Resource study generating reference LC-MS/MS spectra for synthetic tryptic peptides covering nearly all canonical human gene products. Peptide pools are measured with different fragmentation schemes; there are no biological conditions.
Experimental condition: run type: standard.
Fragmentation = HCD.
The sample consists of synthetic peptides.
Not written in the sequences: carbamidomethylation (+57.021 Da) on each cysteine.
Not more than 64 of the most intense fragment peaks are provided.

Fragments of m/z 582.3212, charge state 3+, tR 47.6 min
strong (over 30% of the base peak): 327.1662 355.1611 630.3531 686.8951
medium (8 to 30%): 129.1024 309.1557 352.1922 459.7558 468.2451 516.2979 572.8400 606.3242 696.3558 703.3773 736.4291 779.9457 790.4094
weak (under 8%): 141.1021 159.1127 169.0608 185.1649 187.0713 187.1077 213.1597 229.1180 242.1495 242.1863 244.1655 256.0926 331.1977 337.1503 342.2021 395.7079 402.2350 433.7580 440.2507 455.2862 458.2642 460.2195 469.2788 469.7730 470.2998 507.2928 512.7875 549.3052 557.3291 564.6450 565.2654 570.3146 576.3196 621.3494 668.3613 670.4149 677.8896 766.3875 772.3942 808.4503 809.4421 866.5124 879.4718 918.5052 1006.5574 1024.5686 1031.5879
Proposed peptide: EGSVLDILKSPGFASPK
Estimated probability: 99%
Alternative assignments: none
Mods: none | Calculated monoisotopic mass: 1743.9407 Da | Explained intensity: 85% | Bond coverage: 15 of 16 | Neutral mass: 1743.942 Da
Marked peaks: 129.1024 is y1-H2O, 159.1127 is int(SV-CO), 169.0608 is b2-H2O, 185.1649 is int(VL-CO), 187.0713 is b2, 187.1077 is int(SV), 213.1597 is int(VL), 229.1180 is int(LD), 242.1863 is int(LK), 244.1655 is y2, 256.0926 is b3-H2O, 331.1977 is y3, 342.2021 is int(LDI), 352.1922 is y7++, 355.1611 is b4-H2O, 395.7079 is y8++, 402.2350 is y4, 455.2862 is int(LDIL), 459.7558 is y9++, 460.2195 is int(PGFAS), 468.2451 is b5-H2O, 470.2998 is int(DILK), 507.2928 is y10-H2O++, 512.7875 is b10-H2O++, 516.2979 is y10++, 549.3052 is y5, 570.3146 is b11++, 572.8400 is y11++, 576.3196 is parent-H2O+++, 606.3242 is y6, 621.3494 is y12-H2O++, 630.3531 is y12++, 677.8896 is y13-H2O++, 686.8951 is y13++, 696.3558 is b7-H2O, 703.3773 is y7, 736.4291 is y14++, 772.3942 is y8-H2O, 779.9457 is y15++, 790.4094 is y8, 808.4503 is y16++, 809.4421 is b8-H2O, 918.5052 is y9, 1024.5686 is b10-H2O, 1031.5879 is y10